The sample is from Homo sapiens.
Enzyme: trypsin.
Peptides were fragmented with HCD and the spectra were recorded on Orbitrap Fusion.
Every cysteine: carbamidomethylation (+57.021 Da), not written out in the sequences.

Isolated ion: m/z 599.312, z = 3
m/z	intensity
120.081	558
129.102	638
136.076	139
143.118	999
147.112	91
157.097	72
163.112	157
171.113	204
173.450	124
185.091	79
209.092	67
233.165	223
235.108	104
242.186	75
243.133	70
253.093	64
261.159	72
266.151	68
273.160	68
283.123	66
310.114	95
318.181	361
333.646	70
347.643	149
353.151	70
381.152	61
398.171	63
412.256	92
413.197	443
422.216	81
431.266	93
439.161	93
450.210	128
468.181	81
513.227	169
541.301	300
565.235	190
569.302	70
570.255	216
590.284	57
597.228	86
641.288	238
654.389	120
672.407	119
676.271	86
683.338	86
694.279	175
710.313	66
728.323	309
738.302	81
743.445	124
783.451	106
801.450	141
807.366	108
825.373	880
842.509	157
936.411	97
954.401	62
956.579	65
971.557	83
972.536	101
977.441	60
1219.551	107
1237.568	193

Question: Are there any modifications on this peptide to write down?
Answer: Negative.

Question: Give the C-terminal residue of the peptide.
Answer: The residue is leucine or isoleucine (L/I).

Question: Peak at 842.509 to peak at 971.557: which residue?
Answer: The separation is 129.048, consistent with glutamate (E) at residue mass 129.043.

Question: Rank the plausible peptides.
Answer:
1. GIFIKPSVEPSAGHDEL (99%)

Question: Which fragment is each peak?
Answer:
* 120.081 = imm F
* 143.118 = a2
* 157.097 = PS-CO internal
* 171.113 = b2
* 185.091 = PS internal
* 233.165 = IF-CO internal
* 242.186 = IK internal
* 243.133 = y2-H2O
* 253.093 = HD internal
* 261.159 = IF internal
* 310.114 = GHD internal
* 318.181 = b3
* 381.152 = AGHD internal
* 412.256 = KPSV internal
* 431.266 = b4
* 439.161 = GHDE internal
* 450.210 = PSAGH internal
* 513.227 = y4
* 565.235 = PSAGHD internal
* 570.255 = y5
* 641.288 = y6
* 683.338 = y13^2
* 710.313 = y7-H2O
* 728.323 = y7
* 743.445 = b7
* 807.366 = y8-H2O
* 825.373 = y8
* 842.509 = b8
* 936.411 = y9-H2O
* 971.557 = b9
* 1219.551 = y12-H2O
* 1237.568 = y12

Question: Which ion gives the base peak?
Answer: m/z 143.118 corresponds to a2, i.e. the first 2 residues (GI), charge 1+, minus CO.

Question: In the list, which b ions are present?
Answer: b2, b3, b4, b7, b8 and b9.